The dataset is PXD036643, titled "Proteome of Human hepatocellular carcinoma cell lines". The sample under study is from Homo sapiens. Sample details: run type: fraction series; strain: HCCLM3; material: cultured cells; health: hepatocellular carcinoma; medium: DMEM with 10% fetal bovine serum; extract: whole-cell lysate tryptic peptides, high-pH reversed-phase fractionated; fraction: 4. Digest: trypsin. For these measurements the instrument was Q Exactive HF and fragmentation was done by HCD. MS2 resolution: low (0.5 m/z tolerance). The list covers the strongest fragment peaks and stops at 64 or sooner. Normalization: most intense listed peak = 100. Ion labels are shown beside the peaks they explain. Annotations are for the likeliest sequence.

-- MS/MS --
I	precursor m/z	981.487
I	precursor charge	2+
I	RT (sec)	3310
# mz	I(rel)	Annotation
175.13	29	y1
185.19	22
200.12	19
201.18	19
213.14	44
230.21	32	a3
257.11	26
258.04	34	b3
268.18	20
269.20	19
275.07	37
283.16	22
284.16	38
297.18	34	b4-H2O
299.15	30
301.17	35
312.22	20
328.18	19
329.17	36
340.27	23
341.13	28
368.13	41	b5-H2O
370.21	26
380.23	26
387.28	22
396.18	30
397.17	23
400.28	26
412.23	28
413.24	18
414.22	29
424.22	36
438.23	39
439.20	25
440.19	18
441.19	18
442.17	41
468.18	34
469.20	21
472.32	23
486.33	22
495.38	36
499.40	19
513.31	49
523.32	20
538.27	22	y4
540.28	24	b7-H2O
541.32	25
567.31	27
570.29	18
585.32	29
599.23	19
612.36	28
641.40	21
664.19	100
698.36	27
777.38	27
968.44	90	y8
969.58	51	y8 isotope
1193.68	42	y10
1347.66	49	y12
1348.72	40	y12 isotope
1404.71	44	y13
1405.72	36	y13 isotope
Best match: EGAGAATGPGPQPGLYSYIR [90%]
Mods: none; Elemental formula: C87H132N24O28; Calculated monoisotopic mass: 1960.9643 Da; Explained intensity: 29%; Source protein: tRNA (uracil-5-)-methyltransferase homolog A (TRMT2A, Q8IZ69); Protein positions: 45-64; Protein's organism: Homo sapiens; Measured neutral mass: 1960.959 Da